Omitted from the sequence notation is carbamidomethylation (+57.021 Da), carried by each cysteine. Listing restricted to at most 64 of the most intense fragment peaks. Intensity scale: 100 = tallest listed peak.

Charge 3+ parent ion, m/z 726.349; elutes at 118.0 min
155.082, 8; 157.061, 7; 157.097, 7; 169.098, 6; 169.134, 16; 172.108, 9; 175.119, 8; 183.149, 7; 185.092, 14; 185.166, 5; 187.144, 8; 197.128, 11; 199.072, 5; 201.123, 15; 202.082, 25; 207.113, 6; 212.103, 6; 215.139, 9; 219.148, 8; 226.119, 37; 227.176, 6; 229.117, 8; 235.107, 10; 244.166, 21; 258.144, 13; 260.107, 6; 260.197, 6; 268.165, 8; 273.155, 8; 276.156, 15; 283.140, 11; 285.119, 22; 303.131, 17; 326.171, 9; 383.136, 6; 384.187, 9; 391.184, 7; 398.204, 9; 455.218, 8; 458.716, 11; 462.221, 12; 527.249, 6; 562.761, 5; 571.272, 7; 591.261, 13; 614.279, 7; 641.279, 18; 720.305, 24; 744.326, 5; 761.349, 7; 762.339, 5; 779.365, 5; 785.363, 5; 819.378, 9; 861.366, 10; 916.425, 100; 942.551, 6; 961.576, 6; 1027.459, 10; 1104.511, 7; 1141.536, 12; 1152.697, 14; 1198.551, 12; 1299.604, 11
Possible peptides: {"SNTLESFVTGPQPVEEADEK": "near certain, 99%"}
Calculated mass: 2176.0172 Da
Explained intensity: 72%
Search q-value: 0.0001
Precursor neutral mass: 2176.025 Da
Order taken from the database: S1-N2, L4-F7, P11-Q12, E19-K20
Assigned peaks:
155.082, 8 (internal GP); 157.061, 7 (unknown); 157.097, 7 (unknown); 169.098, 6 (unknown); 169.134, 16 (internal PV-CO); 172.108, 9 (unknown); 175.119, 8 (unknown); 183.149, 7 (unknown); 185.092, 14 (unknown); 185.166, 5 (unknown); 187.144, 8 (internal TL-CO); 197.128, 11 (internal PV); 199.072, 5 (unknown); 201.123, 15 (internal VT); 202.082, 25 (b2); 207.113, 6 (internal SF-CO); 212.103, 6 (unknown); 215.139, 9 (internal TL); 219.148, 8 (unknown); 226.119, 37 (internal PQ); 227.176, 6 (unknown); 229.117, 8 (internal VE); 235.107, 10 (internal SF); 244.166, 21 (unknown); 258.144, 13 (y2-H2O); 260.107, 6 (unknown); 260.197, 6 (unknown); 268.165, 8 (unknown); 273.155, 8 (unknown); 276.156, 15 (y2); 283.140, 11 (internal GPQ); 285.119, 22 (b3-H2O); 303.131, 17 (b3); 326.171, 9 (internal PVE); 383.136, 6 (unknown); 384.187, 9 (internal TGPQ); 391.184, 7 (y3); 398.204, 9 (b4-H2O); 455.218, 8 (unknown); 458.716, 11 (y8++); 462.221, 12 (y4); 527.249, 6 (b5-H2O); 562.761, 5 (y10-NH3++); 571.272, 7 (y10++); 591.261, 13 (y5); 614.279, 7 (b6-H2O); 641.279, 18 (internal PVEEAD); 720.305, 24 (y6); 744.326, 5 (unknown); 761.349, 7 (b7-H2O); 762.339, 5 (b7-NH3); 779.365, 5 (b7); 785.363, 5 (unknown); 819.378, 9 (y7); 861.366, 10 (unknown); 916.425, 100 (y8); 942.551, 6 (unknown); 961.576, 6 (unknown); 1027.459, 10 (y9-NH3); 1104.511, 7 (unknown); 1141.536, 12 (y10); 1152.697, 14 (unknown); 1198.551, 12 (y11); 1299.604, 11 (y12)

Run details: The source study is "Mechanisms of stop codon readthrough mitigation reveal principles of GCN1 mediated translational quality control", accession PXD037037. The study's record names Caenorhabditis elegans and Homo sapiens. Enzymatic digestion was performed using trypsin. Spectra were recorded on Q Exactive HF using HCD fragmentation.